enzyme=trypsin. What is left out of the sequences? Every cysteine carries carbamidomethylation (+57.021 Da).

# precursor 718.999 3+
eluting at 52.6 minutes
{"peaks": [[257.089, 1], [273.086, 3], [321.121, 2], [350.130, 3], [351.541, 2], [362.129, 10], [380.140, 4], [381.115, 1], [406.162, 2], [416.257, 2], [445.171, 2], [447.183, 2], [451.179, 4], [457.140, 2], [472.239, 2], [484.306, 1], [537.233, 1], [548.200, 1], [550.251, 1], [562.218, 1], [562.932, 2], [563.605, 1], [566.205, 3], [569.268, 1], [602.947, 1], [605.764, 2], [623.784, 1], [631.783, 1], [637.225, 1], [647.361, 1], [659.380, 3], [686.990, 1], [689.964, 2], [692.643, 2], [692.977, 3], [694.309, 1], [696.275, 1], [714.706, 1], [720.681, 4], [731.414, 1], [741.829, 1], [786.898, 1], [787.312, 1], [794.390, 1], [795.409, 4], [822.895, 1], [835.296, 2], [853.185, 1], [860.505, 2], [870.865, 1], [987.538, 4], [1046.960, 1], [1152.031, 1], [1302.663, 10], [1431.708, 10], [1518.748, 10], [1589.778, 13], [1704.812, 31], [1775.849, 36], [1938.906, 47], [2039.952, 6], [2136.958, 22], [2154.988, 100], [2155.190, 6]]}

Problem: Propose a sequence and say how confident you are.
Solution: DTYADASEWEEKAKDLAGR, 99%

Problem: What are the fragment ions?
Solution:
| m/z | ion |
|---|---|
| 350.130 | int YAD |
| 362.129 | b3-18 |
| 380.140 | b3 |
| 416.257 | y4 |
| 445.171 | int EWE |
| 451.179 | b4 |
| 548.200 | b5-18 |
| 566.205 | b5 |
| 659.380 | y6 |
| 835.296 | b8-18 |
| 987.538 | y9 |
| 1302.663 | y11 |
| 1431.708 | y12 |
| 1518.748 | y13 |
| 1589.778 | y14 |
| 1704.812 | y15 |
| 1775.849 | y16 |
| 1938.906 | y17 |
| 2039.952 | y18 |
| 2154.988 | precursor |

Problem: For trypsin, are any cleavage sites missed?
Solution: 2, after K12 and K14.